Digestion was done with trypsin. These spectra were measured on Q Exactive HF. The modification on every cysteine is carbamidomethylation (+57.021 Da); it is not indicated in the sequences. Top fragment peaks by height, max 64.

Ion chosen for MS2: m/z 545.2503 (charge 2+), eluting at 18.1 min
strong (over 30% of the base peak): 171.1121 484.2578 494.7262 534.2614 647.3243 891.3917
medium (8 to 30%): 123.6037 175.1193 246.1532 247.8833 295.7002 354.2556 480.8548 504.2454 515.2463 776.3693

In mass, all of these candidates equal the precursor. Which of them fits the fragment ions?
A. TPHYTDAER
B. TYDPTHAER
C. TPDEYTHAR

C, which is TPDEYTHAR.

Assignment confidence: firm, 99%
Annotated peaks:
mz,ion
171.1121,a2
175.1193,y1
246.1532,y2
484.2578,y4
494.7262,y8^2
647.3243,y5
776.3693,y6
891.3917,y7